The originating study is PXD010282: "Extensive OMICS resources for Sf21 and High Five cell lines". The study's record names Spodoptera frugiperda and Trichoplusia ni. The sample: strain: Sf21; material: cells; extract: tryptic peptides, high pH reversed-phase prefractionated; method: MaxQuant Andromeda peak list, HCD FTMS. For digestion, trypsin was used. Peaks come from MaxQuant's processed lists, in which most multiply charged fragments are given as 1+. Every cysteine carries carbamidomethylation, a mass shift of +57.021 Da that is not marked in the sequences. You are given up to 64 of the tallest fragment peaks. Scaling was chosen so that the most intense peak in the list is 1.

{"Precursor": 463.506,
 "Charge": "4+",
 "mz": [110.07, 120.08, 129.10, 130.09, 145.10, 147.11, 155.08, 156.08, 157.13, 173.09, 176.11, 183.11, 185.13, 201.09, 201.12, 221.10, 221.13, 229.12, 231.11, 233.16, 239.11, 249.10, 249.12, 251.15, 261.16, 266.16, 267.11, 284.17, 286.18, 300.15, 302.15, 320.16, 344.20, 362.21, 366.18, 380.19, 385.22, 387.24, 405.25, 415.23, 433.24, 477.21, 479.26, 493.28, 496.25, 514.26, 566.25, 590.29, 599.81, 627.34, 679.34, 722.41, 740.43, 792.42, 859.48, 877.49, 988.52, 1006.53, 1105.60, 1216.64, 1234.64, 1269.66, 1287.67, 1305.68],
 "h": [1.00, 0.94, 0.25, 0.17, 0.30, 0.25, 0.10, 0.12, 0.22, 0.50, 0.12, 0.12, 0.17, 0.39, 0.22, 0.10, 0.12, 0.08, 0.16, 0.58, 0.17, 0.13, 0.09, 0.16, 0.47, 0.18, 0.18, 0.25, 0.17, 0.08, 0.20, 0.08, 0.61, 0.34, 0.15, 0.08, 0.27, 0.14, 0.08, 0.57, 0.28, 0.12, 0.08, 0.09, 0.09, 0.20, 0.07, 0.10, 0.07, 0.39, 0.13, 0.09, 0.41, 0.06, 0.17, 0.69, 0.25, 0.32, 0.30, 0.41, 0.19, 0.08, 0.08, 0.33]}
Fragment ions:
147.11,y1
284.17,y2
385.22,y3
514.26,y4
627.34,y5
740.43,y6
877.49,y7
1006.53,y8
1105.60,y9
1234.64,y10
1305.68,y11
261.16,b2
362.21,b3
433.24,b4
129.10,y1-H2O
130.09,y1-NH3
266.16,y2-H2O
496.25,y4-H2O
249.12,y4-NH3++
859.48,y7-H2O
988.52,y8-H2O
1216.64,y10-H2O
1287.67,y11-H2O
344.20,b3-H2O
415.23,b4-H2O
233.16,a2
405.25,a4
145.10,TA-CO internal
155.08,TA-H2O internal
157.13,AI-CO internal
173.09,TA internal
185.13,AI internal
201.09,AE internal
201.12,EV-CO internal
221.10,TH-H2O internal
229.12,EV internal
239.11,TH internal
249.10,EH-H2O internal
251.15,HL internal
267.11,EH internal
286.18,TAI internal
300.15,AEV internal
302.15,FTA-H2O internal
320.16,FTA internal
366.18,VEH internal
380.19,EHL internal
479.26,VEHL internal
493.28,EHLL internal
110.07,imm(H)
120.08,imm(F)
Peptide matches:
1) LFTAIAEVEHLLETHK, probability 99%
Formula: C85H135N21O25; Matched intensity: 90%; Bonds covered: 14 of 15; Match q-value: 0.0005; Neutral mass: 1849.995 Da; Stretches of unproven order: L1-F2